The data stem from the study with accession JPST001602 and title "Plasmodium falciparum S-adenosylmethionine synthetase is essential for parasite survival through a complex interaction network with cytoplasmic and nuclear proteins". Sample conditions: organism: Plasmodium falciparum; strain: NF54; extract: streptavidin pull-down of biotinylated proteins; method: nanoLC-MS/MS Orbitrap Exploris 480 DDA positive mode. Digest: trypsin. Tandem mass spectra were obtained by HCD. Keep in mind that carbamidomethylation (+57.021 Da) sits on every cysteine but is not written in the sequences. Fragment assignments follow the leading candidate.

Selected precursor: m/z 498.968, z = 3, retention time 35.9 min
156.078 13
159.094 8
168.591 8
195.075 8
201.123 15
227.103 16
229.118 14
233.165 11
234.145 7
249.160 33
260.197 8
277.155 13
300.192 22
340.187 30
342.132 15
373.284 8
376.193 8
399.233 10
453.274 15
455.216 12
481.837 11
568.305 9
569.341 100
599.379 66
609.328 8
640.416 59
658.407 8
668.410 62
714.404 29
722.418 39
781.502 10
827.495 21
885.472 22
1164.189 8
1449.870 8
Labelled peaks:
m/z 260.20: y2
m/z 373.28: y3
m/z 599.38: y5
m/z 300.19: y5^2+
m/z 714.40: y6
m/z 827.50: y7
m/z 399.23: b3
m/z 569.34: b5
m/z 668.41: b6
m/z 781.50: b7
m/z 640.42: a6
m/z 201.12: int(LD-CO)
m/z 227.10: int(PE)
m/z 229.12: int(LD)
m/z 340.19: int(PEI)
m/z 342.13: int(DPE)
m/z 453.27: int(PEII)
m/z 455.22: int(LDPE)
Peptide candidates: {"RLELGVLDPEIIK": "high, 99%"}
Elemental formula: C68H119N17O20; Explained intensity: 70%; Observed mass: 1493.882 Da